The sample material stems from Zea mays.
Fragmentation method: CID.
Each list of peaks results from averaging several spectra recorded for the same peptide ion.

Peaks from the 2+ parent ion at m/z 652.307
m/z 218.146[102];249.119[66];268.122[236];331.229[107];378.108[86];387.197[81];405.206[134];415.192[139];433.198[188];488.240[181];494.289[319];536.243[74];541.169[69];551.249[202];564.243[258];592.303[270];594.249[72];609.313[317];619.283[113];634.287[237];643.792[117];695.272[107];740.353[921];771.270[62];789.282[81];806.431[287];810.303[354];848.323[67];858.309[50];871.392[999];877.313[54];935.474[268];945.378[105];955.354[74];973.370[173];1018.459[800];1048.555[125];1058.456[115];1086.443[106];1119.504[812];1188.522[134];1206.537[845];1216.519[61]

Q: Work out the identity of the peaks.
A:
  218.146 y2
  331.229 y3
  494.289 y4
  609.313 y5
  740.353 y6
  871.392 y7
  1018.459 y8
  1119.504 y9
  1206.537 y10
  433.198 b4
  564.243 b5
  695.272 b6
  810.303 b7
  973.370 b8
  1086.443 b9
  551.249 y9-H2O++
  1188.522 y10-H2O
  268.122 b3-H2O
  415.192 b4-H2O
  955.354 b8-H2O
  405.206 a4
  536.243 a5
  945.378 a8
  1058.456 a9
  643.792 precursor-NH3++
  249.119 int(TF)
  378.108 int(MMD)
  541.169 int(MMDY)

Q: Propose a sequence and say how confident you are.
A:
1) PSTFMMDYLAK: 0.99